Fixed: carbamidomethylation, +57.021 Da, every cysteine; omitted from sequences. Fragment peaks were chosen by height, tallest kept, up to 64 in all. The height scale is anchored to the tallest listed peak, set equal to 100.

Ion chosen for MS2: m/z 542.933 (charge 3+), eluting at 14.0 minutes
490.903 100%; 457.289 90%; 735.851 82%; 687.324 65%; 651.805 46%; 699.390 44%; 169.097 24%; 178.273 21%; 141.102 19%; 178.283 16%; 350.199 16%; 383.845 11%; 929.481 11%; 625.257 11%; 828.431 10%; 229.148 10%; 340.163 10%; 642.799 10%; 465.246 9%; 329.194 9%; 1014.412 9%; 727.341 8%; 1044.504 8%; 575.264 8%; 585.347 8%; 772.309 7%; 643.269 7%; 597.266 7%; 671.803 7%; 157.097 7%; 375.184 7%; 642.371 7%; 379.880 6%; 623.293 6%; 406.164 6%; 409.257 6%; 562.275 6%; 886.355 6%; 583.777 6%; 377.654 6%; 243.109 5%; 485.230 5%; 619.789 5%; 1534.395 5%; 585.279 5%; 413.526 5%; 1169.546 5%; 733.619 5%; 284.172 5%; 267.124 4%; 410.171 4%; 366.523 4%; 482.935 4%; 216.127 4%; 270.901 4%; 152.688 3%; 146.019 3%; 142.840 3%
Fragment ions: 141.102 internal-PA-CO, 157.097 b2, 169.097 internal-PA, 229.148 y4^2, 243.109 internal-AGN, 340.163 internal-PAGN, 350.199 y7^2, 457.289 y4, 465.246 y9^2, 490.903 y15^3, 585.347 y5, 623.293 y12^2, 642.371 y6, 642.799 y13-H2O^2, 651.805 y13^2, 687.324 y14^2, 699.390 y7, 727.341 y15-NH3^2, 735.851 y15^2, 828.431 y8, 929.481 y9, 1044.504 y10
Assignment: GVPAGNSDTEGGQPGRK
Probability correct: 99%
Formula: C65H107N23O26 | Calculated mass: 1625.7758 Da | Bond coverage: 11 of 16 | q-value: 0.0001 | Protein: Apoptotic chromatin condensation inducer in the nucleus (ACIN1, Q9UKV3) | Residues: 832-848 | Species: Homo sapiens | Residues the ladder does not order: G1-V2, N6-S7, P14-K17

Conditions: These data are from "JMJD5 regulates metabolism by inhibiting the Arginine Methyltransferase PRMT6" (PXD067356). Species in the dataset: Homo sapiens and Mus musculus. Sample details: genotype: JMJD5 wild type. Digestion: trypsin. Acquisition: HCD on Orbitrap Fusion Lumos.